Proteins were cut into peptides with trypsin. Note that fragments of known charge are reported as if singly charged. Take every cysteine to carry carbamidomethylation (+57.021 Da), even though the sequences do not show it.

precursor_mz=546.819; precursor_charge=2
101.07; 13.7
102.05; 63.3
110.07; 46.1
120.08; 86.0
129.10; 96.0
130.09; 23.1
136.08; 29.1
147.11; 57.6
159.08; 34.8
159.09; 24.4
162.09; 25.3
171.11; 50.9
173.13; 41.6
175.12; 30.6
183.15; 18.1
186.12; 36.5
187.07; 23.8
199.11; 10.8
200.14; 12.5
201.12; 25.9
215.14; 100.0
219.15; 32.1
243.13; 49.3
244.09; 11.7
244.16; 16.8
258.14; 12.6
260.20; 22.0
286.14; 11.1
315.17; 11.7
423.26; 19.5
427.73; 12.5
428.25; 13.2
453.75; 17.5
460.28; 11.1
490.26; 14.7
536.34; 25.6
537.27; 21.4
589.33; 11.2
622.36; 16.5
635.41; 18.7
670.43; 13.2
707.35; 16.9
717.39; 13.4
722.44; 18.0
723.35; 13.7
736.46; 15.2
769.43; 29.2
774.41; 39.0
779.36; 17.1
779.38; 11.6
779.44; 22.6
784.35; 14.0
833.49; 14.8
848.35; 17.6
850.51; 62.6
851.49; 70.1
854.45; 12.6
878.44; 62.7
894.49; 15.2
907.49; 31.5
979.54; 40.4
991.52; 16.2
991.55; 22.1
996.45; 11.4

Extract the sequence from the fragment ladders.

Given a precursor m/z of 546.819 and a charge of 2+, the neutral mass equals 1091.623 Da.

y-ion ladder, read starting at the C-terminus, from H2O plus a proton (19.018):
y1 147.11: +128.09 = K
y2 260.20: +113.09 = L/I
y3 423.26: +163.06 = Y
y4 536.34: +113.08 = L/I
y5 635.41: +99.07 = V
y6 736.46: +101.05 = T
y7 850.51: +114.05 = N
y8 979.54: +129.03 = E
Beyond the last y ion, up to the whole peptide (MH+): 113.09 = L/I

The peptide that matches is LENTVLYIK, with a calculated mass of 1091.623 Da. Telling L from I takes more than these masses.

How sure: confident, 99%
Peak annotations:
| m/z | ion |
|---|---|
| 102.05 | imm(E) |
| 129.10 | y1-H2O |
| 130.09 | y1-NH3 |
| 136.08 | imm(Y) |
| 147.11 | y1 |
| 215.14 | a2 |
| 243.13 | b2 |
| 260.20 | y2 |
| 315.17 | int NTV |
| 423.26 | y3 |
| 428.25 | int NTVL |
| 536.34 | y4 |
| 635.41 | y5 |
| 736.46 | y6 |
| 850.51 | y7 |
| 979.54 | y8 |